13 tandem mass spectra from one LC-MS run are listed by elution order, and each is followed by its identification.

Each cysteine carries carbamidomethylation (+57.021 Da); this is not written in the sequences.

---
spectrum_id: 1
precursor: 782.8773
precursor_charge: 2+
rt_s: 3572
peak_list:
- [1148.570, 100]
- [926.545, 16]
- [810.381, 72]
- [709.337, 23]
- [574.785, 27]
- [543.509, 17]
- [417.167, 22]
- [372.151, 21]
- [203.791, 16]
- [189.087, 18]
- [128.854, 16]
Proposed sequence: TSNNPIQTTDSTASK, probability 90%
Formula: C62H105N19O28
Monoisotopic mass: 1563.7376 Da
Matched intensity: 75%
From protein: Death domain-containing protein (TRIADDRAFT_60669, B3S921)
Residues the ladder does not order: T1-S2, P5-Q7, T9-K15
Fragment annotation:
mz,ion
189.087,b2
417.167,b4
574.785,y11²⁺
709.337,y7
810.381,y8
1148.570,y11

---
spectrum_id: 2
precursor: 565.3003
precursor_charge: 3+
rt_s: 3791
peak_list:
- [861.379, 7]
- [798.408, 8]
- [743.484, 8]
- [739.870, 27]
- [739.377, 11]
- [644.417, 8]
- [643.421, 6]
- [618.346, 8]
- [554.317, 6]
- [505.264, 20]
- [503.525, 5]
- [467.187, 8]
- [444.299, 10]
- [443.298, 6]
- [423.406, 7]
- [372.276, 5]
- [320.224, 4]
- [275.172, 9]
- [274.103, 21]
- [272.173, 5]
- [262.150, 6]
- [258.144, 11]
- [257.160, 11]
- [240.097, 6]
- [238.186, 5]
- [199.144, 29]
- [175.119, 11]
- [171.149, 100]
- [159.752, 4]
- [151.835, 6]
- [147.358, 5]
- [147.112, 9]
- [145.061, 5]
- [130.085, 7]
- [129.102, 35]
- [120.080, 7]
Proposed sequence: VVQQQHDQLLTEQK, probability 90%
Formula: C72H120N22O25
Monoisotopic mass: 1692.8795 Da
Matched intensity: 62%
From protein: Calponin-homology (CH) domain-containing protein (TRIADDRAFT_58054, B3S2K1)
Residues the ladder does not order: Q3-L9, T11-E12
Fragment annotation:
mz,ion
129.102,y1-H2O
130.085,y1-NH3
147.112,y1
171.149,a2
199.144,b2
257.160,y2-H2O
258.144,y2-NH3
275.172,y2
505.264,y4
618.346,y5
739.377,y12-H2O²⁺
739.870,y12-NH3²⁺

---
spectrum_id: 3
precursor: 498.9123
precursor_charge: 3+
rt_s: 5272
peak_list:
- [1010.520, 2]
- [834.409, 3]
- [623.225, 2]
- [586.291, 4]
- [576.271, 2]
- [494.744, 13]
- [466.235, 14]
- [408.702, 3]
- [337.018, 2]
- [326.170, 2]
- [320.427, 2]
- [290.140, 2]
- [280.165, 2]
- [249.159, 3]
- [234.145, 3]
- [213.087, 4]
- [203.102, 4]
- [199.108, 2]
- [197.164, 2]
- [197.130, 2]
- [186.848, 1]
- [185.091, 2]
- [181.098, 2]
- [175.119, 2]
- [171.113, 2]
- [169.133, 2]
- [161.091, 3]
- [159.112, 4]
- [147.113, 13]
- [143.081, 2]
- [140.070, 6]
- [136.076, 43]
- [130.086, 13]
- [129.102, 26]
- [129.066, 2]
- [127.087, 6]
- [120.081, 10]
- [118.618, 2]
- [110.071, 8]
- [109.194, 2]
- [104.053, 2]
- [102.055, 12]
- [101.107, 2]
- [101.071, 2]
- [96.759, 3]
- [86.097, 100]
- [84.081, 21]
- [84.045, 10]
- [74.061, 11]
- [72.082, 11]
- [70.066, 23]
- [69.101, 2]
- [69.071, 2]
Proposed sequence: ETIYGPTFHSQSK, probability 99%
Formula: C67H99N17O22
Monoisotopic mass: 1493.7151 Da
Matched intensity: 83%
From protein: Gamma-butyrobetaine dioxygenase (TRIADDRAFT_26039, B3RWF9)
Residues the ladder does not order: E1-I3, T7-F8, H9-Q11
Fragment annotation:
mz,ion
70.066,imm(P)
74.061,y1²⁺
84.045,imm(E-H2O)
84.081,imm(K-NH3)
86.097,imm(L/I)
101.071,imm(Q)
101.107,imm(K)
102.055,a1
110.071,imm(H)
120.081,imm(F)
129.102,y1-H2O
130.086,y1-NH3
136.076,imm(Y)
147.113,y1
171.113,int(PT-CO)
181.098,int(PT-H2O)
199.108,int(PT)
203.102,a2
213.087,b2-H2O
234.145,y2
326.170,b3-H2O
408.702,y7-H2O²⁺
466.235,y8²⁺
494.744,y9²⁺
576.271,y10²⁺
586.291,y5
834.409,y7

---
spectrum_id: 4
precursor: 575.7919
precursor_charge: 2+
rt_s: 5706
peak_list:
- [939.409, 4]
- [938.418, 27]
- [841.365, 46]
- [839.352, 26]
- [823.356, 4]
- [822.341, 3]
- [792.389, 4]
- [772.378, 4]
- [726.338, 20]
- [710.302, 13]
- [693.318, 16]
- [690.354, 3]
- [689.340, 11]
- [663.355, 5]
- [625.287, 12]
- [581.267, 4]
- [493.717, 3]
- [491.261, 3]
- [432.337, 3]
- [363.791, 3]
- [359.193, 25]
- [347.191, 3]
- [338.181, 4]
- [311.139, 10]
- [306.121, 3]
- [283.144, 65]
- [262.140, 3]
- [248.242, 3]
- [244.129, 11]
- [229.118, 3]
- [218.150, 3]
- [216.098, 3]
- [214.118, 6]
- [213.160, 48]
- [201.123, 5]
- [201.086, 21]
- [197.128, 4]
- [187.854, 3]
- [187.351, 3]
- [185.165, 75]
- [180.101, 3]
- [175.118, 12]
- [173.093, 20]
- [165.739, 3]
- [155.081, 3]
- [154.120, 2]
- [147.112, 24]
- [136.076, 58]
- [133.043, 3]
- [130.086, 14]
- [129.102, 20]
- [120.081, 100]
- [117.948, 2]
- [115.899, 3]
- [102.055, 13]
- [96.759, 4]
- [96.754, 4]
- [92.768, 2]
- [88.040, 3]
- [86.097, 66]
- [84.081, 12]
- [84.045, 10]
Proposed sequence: VLVEENEYR, probability 99%
Formula: C50H79N13O18
Monoisotopic mass: 1149.5666 Da
Matched intensity: 40%
From protein: Clathrin heavy chain (TRIADDRAFT_51044, B3SAN9)
Residues the ladder does not order: V1-L2, N6-E7
Fragment annotation:
mz,ion
84.045,imm(E-H2O)
86.097,imm(L/I)
102.055,imm(E)
136.076,imm(Y)
175.118,y1
185.165,a2
213.160,b2
338.181,y2
581.267,y4
710.302,y5
839.352,y6
938.418,y7

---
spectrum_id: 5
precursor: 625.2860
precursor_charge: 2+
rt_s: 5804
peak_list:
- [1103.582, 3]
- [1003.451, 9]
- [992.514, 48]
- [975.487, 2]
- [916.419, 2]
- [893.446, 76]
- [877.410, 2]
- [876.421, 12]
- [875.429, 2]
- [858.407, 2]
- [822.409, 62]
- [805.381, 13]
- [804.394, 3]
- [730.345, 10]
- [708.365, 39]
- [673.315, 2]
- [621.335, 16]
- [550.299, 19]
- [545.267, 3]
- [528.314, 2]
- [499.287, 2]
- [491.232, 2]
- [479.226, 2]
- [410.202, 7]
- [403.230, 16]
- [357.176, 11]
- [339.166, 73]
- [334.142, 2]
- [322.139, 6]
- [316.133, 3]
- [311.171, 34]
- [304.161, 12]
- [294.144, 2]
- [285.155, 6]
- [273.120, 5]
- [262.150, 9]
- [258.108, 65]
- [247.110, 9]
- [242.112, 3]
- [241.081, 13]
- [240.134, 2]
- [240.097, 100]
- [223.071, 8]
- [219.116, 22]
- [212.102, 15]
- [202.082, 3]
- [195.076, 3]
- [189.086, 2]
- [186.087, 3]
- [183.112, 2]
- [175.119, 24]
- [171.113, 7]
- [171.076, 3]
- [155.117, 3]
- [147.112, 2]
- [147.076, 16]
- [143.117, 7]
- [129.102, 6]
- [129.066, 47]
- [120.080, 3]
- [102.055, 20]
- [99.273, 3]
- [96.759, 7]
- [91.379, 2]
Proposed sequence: M(+15.99)VSWGGAPADSR, probability 90%
Formula: C52H80N16O18S
Monoisotopic mass: 1248.5557 Da
Matched intensity: 11%
From protein: Uncharacterized protein (TRIADDRAFT_60571, B3S8K5)
Residues the ladder does not order: M1-V2, G6-A7, P8-D10
Fragment annotation:
mz,ion
175.119,y1
183.112,b2-CH4SO
219.116,a2
247.110,b2
262.150,y2
316.133,b3-H2O
334.142,b3
545.267,y5
673.315,y7
730.345,y8
916.419,y9
1003.451,y10
Apparently also in the isolation window: EQVANSAFVER (2+, m/z 625.31): b2 258.108, y2 304.161, b3 357.176, y3 403.230, y4 550.299, y5 621.335, y6 708.365, y7 822.409, y8 893.446, y9 992.514

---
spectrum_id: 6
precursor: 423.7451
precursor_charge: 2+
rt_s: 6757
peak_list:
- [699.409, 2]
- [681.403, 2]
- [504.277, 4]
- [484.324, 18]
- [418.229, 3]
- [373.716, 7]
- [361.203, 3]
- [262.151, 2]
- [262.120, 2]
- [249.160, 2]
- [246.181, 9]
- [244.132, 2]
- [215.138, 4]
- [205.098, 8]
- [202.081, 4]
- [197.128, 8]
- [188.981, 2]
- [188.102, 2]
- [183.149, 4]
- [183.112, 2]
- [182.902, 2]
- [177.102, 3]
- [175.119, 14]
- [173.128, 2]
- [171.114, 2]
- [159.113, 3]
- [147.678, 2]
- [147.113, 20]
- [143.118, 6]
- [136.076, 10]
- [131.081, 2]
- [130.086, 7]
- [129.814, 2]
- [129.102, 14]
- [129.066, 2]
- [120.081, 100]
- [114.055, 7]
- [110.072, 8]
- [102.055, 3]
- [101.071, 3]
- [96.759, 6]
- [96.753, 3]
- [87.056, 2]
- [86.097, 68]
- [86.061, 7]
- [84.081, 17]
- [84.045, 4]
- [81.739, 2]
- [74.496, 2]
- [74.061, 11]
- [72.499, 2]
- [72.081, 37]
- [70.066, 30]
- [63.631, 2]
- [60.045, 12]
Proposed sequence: FGGTPVLR, probability 90%
Formula: C39H63N11O10
Monoisotopic mass: 845.4759 Da
Matched intensity: 60%
From protein: ribose-5-phosphate isomerase (TRIADDRAFT_58573, B3S327)
Residues the ladder does not order: P5-L7
Fragment annotation:
mz,ion
70.066,imm(P)
72.081,imm(V)
74.061,imm(T)
86.097,imm(L/I)
120.081,imm(F)
175.119,y1
177.102,a2
197.128,int(PV)
205.098,b2
262.120,b3
484.324,y4
681.403,y7-H2O
699.409,y7

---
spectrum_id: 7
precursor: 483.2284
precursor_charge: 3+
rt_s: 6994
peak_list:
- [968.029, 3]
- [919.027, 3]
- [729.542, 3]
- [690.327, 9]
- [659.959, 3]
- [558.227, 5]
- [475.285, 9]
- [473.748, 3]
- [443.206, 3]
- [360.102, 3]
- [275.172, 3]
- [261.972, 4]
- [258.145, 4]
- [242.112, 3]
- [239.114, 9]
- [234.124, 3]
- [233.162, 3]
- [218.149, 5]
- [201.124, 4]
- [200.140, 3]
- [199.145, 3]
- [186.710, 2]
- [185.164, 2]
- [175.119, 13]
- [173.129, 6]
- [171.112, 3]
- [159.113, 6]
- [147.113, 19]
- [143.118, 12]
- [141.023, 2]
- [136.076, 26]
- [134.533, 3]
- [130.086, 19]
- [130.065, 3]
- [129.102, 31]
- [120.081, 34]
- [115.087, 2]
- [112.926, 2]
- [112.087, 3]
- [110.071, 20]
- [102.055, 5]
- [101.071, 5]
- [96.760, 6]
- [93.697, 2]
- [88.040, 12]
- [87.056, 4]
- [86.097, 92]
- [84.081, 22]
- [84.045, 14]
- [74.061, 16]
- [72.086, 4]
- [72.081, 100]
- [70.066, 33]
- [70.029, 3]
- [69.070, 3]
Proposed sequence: HTFGDTVDEDIAK, probability 98%
Formula: C62H94N16O24
Monoisotopic mass: 1446.6627 Da
Matched intensity: 69%
From protein: Reticulocalbin-3 (TRIADDRAFT_37183, B3RNM3)
Residues the ladder does not order: H1-T2, F3-G4, T6-V7, D8-I11
Fragment annotation:
mz,ion
72.081,imm(V)
74.061,y1²⁺
84.045,imm(E-H2O)
84.081,imm(K-NH3)
86.097,imm(L/I)
88.040,imm(D)
102.055,imm(E)
110.071,imm(H)
120.081,imm(F)
129.102,y1-H2O
130.086,y1-NH3
147.113,y1
200.140,y2-H2O
201.124,y2-NH3
218.149,y2
239.114,b2
360.102,int(DED)
443.206,b4
558.227,b5
690.327,y6

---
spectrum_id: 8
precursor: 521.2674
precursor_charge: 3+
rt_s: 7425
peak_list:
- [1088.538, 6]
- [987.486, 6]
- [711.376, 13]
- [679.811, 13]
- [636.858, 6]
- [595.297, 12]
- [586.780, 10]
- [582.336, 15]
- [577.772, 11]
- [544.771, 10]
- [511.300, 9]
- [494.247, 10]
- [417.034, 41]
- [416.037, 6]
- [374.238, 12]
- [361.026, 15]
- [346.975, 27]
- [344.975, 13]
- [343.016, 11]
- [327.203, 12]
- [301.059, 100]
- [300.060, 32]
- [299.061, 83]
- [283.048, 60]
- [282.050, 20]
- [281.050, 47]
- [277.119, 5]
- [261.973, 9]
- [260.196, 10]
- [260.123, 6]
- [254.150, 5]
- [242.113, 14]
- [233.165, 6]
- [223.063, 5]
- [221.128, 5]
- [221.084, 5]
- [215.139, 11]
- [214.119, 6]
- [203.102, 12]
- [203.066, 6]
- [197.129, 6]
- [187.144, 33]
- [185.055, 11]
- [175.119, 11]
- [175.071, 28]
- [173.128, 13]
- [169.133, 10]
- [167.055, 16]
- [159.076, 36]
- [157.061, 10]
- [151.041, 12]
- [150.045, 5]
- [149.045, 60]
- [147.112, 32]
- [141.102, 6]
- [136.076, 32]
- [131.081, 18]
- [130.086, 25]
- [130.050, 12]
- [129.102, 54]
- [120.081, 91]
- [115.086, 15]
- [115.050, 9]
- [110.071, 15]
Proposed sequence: TGTITTFEEAHNLK, probability 99%
Formula: C68H108N18O24
Monoisotopic mass: 1560.7784 Da
Matched intensity: 32%
From protein: Tr-type G domain-containing protein (TRIADDRAFT_37398, B3RSP1)
Residues the ladder does not order: T1-G2, F7-E8
Fragment annotation:
mz,ion
110.071,imm(H)
120.081,imm(F)
129.102,y1-H2O
130.086,y1-NH3
131.081,a2
147.112,y1
159.076,b2
242.113,b3-H2O
260.123,b3
260.196,y2
374.238,y3
494.247,y8²⁺
511.300,y4
544.771,y9²⁺
582.336,y5
586.780,y10-NH3²⁺
595.297,y10²⁺
711.376,y6
987.486,y8
1088.538,y9

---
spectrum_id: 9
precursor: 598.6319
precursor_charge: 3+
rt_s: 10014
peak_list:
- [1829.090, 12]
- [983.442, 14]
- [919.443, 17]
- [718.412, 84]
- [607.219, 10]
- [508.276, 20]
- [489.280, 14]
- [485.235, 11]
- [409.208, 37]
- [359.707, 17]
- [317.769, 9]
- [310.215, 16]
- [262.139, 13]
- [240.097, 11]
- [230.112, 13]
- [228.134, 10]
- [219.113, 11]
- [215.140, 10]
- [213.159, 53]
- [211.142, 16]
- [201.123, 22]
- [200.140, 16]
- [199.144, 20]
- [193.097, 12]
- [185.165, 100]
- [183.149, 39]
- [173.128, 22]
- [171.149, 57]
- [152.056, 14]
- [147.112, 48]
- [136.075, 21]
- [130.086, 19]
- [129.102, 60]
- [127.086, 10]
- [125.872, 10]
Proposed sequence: VVEESTSDTQPIVFDK, probability 90%
Formula: C78H124N18O30
Monoisotopic mass: 1792.8731 Da
Matched intensity: 45%
From protein: Clathrin heavy chain (TRIADDRAFT_51044, B3SAN9)
Residues the ladder does not order: E3-Q10, P11-I12
Fragment annotation:
mz,ion
129.102,y1-H2O
130.086,y1-NH3
147.112,y1
171.149,a2
199.144,b2
262.139,y2
310.215,int(PIV)
359.707,y6²⁺
409.208,y3
508.276,y4
718.412,y6

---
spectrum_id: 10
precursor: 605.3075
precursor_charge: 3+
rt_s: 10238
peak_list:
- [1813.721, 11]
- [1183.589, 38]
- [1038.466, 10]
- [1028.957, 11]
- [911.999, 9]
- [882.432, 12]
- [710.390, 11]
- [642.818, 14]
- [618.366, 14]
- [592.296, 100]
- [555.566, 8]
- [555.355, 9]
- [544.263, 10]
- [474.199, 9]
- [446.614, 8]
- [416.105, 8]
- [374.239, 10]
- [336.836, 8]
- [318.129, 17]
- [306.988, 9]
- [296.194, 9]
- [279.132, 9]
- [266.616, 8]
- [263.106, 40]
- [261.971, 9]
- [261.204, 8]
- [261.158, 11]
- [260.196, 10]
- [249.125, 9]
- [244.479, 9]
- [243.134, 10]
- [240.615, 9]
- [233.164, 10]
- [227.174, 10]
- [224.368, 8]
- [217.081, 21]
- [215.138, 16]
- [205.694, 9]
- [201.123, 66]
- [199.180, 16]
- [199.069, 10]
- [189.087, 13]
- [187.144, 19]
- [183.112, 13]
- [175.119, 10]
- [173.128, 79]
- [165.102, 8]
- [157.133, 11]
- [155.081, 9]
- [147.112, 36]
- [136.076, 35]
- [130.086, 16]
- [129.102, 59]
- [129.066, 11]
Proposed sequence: LSITDTPGFGDHVNNVK, probability 90%
Formula: C79H124N22O27
Monoisotopic mass: 1812.9006 Da
Matched intensity: 60%
From protein: Septin-type G domain-containing protein (TRIADDRAFT_21019, B3RMJ1)
Residues the ladder does not order: L1-S2, I3-D5, P7-F9, G10-D11, H12-V16
Fragment annotation:
mz,ion
129.102,y1-H2O
130.086,y1-NH3
147.112,y1
155.081,int(PG)
173.128,a2
183.112,b2-H2O
187.144,int(IT-CO)
189.087,int(TD-CO)
199.069,int(TD-H2O)
201.123,b2
215.138,int(IT)
217.081,int(TD)
296.194,b3-H2O
318.129,int(TDT)
474.199,int(PGFGD)
592.296,y11²⁺
642.818,y12²⁺
710.390,y6
882.432,y8
1183.589,y11

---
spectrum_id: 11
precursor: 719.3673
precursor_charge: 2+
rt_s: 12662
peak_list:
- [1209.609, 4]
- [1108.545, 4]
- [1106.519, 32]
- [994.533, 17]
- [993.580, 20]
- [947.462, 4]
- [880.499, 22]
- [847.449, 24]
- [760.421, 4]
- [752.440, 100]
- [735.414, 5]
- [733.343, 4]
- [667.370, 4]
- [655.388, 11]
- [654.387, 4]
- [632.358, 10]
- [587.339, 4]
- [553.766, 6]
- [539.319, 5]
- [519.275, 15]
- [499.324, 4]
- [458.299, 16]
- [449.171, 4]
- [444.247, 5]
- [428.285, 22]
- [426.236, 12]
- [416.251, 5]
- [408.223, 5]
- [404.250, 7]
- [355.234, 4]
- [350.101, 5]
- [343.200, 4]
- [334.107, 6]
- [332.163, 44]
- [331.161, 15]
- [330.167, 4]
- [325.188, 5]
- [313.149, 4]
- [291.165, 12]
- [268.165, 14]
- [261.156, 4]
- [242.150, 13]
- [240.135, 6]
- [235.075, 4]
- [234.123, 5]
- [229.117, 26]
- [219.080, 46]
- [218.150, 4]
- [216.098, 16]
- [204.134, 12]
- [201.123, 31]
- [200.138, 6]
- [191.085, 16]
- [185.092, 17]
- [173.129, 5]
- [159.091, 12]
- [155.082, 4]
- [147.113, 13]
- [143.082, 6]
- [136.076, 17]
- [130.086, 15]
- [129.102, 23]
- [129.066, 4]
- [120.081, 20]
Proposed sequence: LDTNFSQIDLSGK, probability 99%
Formula: C62H100N16O23
Monoisotopic mass: 1436.7147 Da
Matched intensity: 29%
From protein: PB1 domain-containing protein (TRIADDRAFT_25159, B3RYG5)
Residues the ladder does not order: L1-D2
Fragment annotation:
mz,ion
120.081,imm(F)
129.102,y1-H2O
130.086,y1-NH3
147.113,y1
201.123,a2
204.134,y2
229.117,b2
291.165,y3
330.167,b3
404.250,y4
519.275,y5
632.358,y6
760.421,y7
847.449,y8
994.533,y9
1108.545,y10
1209.609,y11

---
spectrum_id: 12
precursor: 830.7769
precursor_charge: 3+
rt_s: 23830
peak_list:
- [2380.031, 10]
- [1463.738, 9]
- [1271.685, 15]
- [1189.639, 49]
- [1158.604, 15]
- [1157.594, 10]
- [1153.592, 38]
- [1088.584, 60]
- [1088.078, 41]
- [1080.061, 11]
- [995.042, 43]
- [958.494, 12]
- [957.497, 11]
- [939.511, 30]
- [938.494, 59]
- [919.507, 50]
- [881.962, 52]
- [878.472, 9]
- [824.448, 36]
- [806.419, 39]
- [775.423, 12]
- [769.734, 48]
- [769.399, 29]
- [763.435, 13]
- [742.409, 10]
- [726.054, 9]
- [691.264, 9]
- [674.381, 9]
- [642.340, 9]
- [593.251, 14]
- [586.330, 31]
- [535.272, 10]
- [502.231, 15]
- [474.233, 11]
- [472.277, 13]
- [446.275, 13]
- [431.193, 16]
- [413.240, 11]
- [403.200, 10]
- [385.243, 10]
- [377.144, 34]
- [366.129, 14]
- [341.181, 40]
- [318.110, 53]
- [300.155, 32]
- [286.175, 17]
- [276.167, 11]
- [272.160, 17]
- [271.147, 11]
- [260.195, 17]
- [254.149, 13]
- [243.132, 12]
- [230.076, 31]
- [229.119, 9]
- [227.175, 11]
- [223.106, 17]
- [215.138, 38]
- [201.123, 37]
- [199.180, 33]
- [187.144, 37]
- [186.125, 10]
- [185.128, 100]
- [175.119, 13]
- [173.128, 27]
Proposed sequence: ALMGEIIDGKDLLDKDDFLQLK, probability 90%
Formula: C111H184N26O36S
Monoisotopic mass: 2489.3087 Da
Matched intensity: 45%
From protein: Glycogen [starch] synthase (TRIADDRAFT_20144, B3RJN2)
Residues the ladder does not order: A1-L2, G4-E5, G9-D11, L12-K15, D17-Q20, L21-K22
Fragment annotation:
mz,ion
185.128,b2
260.195,y2
300.155,int(GEI)
318.110,int(MGE)
413.240,int(GEII)
431.193,int(LMGE)
474.233,a5
502.231,b5
674.381,y11²⁺
763.435,y6
769.399,y20³⁺
769.734,y20³⁺ M+1
824.448,y14²⁺
878.472,y7
881.962,y15²⁺
938.494,y16²⁺
995.042,y17²⁺
1088.078,y19²⁺
1088.584,y19²⁺ M+1
1153.592,y20²⁺

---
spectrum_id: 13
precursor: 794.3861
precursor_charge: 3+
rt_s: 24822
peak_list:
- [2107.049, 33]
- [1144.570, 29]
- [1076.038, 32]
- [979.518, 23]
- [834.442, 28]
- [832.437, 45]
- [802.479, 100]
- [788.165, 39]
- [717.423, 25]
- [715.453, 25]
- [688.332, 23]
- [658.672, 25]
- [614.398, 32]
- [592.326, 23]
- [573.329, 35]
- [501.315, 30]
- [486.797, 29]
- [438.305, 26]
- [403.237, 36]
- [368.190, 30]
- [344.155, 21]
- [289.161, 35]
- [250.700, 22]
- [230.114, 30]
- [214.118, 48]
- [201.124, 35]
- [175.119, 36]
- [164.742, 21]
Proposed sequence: ERGPAYDELIEEFMQAVVER, probability 90%
Formula: C104H161N27O35S
Monoisotopic mass: 2380.1369 Da
Matched intensity: 22%
From protein: Malic enzyme (TRIADDRAFT_50795, B3S6Z9)
Residues the ladder does not order: E1-I10, M14-Q15, A16-V17, V18-E19
Fragment annotation:
mz,ion
175.119,y1
403.237,y3
573.329,y5
832.437,y7
979.518,y8
1144.570,b10

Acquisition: The analysed material came from Trichoplax sp. H2. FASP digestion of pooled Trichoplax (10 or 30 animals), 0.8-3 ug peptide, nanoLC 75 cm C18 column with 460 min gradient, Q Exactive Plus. Experimental condition: material: whole animals. Enzymatic digestion was performed using trypsin. Fragmentation method: HCD.